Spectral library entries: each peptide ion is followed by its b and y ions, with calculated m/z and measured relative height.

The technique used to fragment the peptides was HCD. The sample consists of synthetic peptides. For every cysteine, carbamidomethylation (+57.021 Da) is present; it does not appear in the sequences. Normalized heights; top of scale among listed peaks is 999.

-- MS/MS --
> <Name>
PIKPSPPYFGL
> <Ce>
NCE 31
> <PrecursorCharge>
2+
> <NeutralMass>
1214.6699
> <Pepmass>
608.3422
# Mass	int	assignment
132.102	360	y1
189.123	619	y2
211.144	380	b2
310.692	180	b6(2+)
336.192	410	y3
339.239	210	b3
359.218	250	b7(2+)
436.292	80	b4
440.750	340	b8(2+)
499.255	20	y4
514.284	310	b9(2+)
523.324	130	b5
542.795	110	b10(2+)
596.308	120	y5
620.377	80	b6
693.361	999	y6
717.429	40	b7
780.393	40	y7
877.445	250	y8
880.493	969	b8
1005.540	529	y9
1027.561	280	b9
1084.583	190	b10
1118.625	100	y10

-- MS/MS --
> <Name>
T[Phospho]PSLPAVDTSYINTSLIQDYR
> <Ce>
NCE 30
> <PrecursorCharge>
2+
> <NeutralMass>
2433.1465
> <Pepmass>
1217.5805
# Mass	int	assignment
175.119	140	y1
279.074	320	b2
338.182	809	y2
366.106	100	b3
453.209	270	y3
479.190	80	b4
581.268	529	y4
694.352	340	y5
807.436	150	y6
894.468	330	y7
978.489	999	y17(2+)
995.516	310	y8
1035.031	450	y18(2+)
1109.559	789	y9
1127.073	100	y20(2+)
1222.643	480	y10
1385.706	310	y11
1472.738	250	y12
1573.786	250	y13
1688.813	340	y14
1787.881	100	y15
1955.971	110	y17

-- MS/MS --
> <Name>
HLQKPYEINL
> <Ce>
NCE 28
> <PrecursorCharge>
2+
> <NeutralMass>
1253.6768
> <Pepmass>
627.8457
# Mass	int	assignment
132.102	50	y1
246.145	599	y2
251.150	999	b2
359.229	150	y3
379.209	220	b3
384.214	40	b6(2+)
448.735	380	b7(2+)
488.271	20	y4
505.277	939	b8(2+)
507.304	210	b4
559.316	30	y9(2+)
562.298	519	b9(2+)
748.388	210	y6
767.420	80	b6
876.483	100	y7
896.462	270	b7
1004.541	270	y8
1009.547	400	b8
1117.625	180	y9
1123.589	30	b9

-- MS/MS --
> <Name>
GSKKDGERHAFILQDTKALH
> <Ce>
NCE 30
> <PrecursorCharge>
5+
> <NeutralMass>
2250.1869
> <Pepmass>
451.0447
# Mass	int	assignment
145.061	30	b2
156.077	689	y1
234.650	90	y4(2+)
258.642	30	b5(2+)
269.161	110	y2
273.156	10	b3
285.174	999	y5(2+)
332.505	40	b9(3+)
340.198	410	y3
342.687	20	y6(2+)
356.184	70	b10(3+)
401.251	20	b4
405.207	140	b11(3+)
406.717	130	y7(2+)
429.725	30	b8(2+)
442.902	70	b12(3+)
463.259	330	y8(2+)
465.258	10	y12(3+)
468.293	170	y4
480.597	40	b13(3+)
498.254	200	b9(2+)
516.278	80	b5
517.291	30	y13(3+)
523.283	50	b14(3+)
533.773	400	b10(2+)
561.625	60	b15(3+)
569.341	80	y5
595.308	20	b16(3+)
607.307	649	b11(2+)
617.655	10	y16(3+)
660.353	20	y17(3+)
661.685	10	b18(3+)
663.849	440	b12(2+)
684.367	140	y6
720.391	140	b13(2+)
784.421	20	b14(2+)
812.426	80	y7
841.934	10	b15(2+)
925.510	40	y8

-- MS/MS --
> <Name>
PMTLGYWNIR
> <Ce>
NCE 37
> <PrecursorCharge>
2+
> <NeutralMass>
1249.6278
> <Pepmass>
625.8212
# Mass	int	assignment
175.119	390	y1
229.101	420	b2
330.148	260	b3
402.246	90	y3
588.325	160	y4
751.389	170	y5
808.410	789	y6
921.494	460	y7
1022.542	999	y8
1153.582	430	y9

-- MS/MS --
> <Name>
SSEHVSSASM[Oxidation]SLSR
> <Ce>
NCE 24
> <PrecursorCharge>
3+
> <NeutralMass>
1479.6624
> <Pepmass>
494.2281
# Mass	int	assignment
175.071	30	b2
175.119	40	y1
231.637	20	y4(2+)
262.151	200	y2
305.155	170	y5(2+)
348.671	290	y6(2+)
357.656	20	b7(2+)
375.235	220	y3
384.189	30	y7(2+)
393.175	60	b8(2+)
436.691	90	b9(2+)
441.173	60	b4
462.267	999	y4
510.209	50	b10(2+)
540.241	120	b5
553.725	30	b11(2+)
589.285	10	y11(2+)
609.302	290	y5
627.273	90	b6
653.806	30	y12(2+)
696.334	190	y6
714.305	100	b7
785.342	240	b8
872.374	110	b9
1106.442	10	b11

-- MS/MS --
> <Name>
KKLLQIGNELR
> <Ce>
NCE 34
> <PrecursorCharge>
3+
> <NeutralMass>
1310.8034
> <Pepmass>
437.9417
# Mass	int	assignment
129.102	809	b2(2+)
175.119	350	y1
242.186	80	b4(2+)
257.197	40	b2
266.148	10	y4(2+)
288.203	480	y2
306.216	20	b5(2+)
351.201	40	y6(2+)
370.281	40	b3
417.246	130	y3
531.289	250	y4
588.310	999	y5
592.362	30	y10(2+)
611.424	130	b5
701.394	300	y6
724.508	10	b6
829.453	10	y7

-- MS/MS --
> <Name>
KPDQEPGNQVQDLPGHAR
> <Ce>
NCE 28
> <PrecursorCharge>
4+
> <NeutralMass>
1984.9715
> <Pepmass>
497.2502
# Mass	int	assignment
175.119	40	y1
192.111	20	y3(2+)
226.155	70	b2
246.156	40	y2
269.148	410	y5(2+)
298.491	20	y8(3+)
299.645	20	b5(2+)
325.690	130	y6(2+)
331.514	30	y9(3+)
341.182	40	b3
348.172	40	b6(2+)
376.682	10	b7(2+)
383.204	100	y7(2+)
412.214	20	y11(3+)
433.704	130	b8(2+)
440.236	130	y4
447.233	320	y8(2+)
463.573	110	y13(3+)
469.241	110	b4
496.767	619	y9(2+)
537.289	999	y5
547.267	40	b10(2+)
560.797	70	y10(2+)
598.283	609	b5
611.297	20	b11(2+)
617.818	80	y11(2+)
646.329	40	y12(2+)
650.373	160	y6
694.855	90	y13(2+)
752.357	170	b7
765.400	220	y7
866.400	140	b8
893.459	100	y8
992.527	30	y9
994.459	120	b9
1093.527	20	b10

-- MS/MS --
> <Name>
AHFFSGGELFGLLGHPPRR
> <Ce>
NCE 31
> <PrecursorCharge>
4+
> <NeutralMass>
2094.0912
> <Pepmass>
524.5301
# Mass	int	assignment
175.119	90	y1
209.103	70	b2
263.166	30	y4(2+)
331.696	30	y5(2+)
356.172	100	b3
360.207	120	y6(2+)
383.893	50	y10(3+)
416.749	230	y7(2+)
417.182	20	b8(2+)
428.273	20	y3
473.291	150	y8(2+)
501.801	999	y9(2+)
503.240	40	b4
525.326	120	y4
575.336	899	y10(2+)
590.272	40	b5
631.878	160	y11(2+)
647.294	30	b6
704.315	100	b7
719.406	10	y6
753.420	10	y14(2+)
796.936	30	y15(2+)
833.358	410	b8
946.442	160	b9
1150.532	20	b11

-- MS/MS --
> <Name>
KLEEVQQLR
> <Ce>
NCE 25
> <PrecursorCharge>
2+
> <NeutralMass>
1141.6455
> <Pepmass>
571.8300
# Mass	int	assignment
175.119	114	y1
242.186	215	b2
288.203	51	y2
371.229	101	b3
416.262	76	y3
500.271	89	b4
507.783	51	y8(2+)
544.320	240	y4
599.340	114	b5
643.389	202	y5
727.398	38	b6
772.431	329	y6
855.457	38	b7
901.474	999	y7
968.541	63	b8
1014.558	797	y8

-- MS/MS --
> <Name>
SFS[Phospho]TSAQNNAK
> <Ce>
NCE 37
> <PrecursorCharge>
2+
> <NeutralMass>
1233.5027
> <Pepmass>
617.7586
# Mass	int	assignment
147.113	420	y1
218.150	340	y2
235.108	589	b2
332.193	390	y3
402.106	60	b3
446.236	739	y4
574.294	529	y5
645.331	849	y6
732.363	999	y7
833.411	360	y8
1000.410	80	y9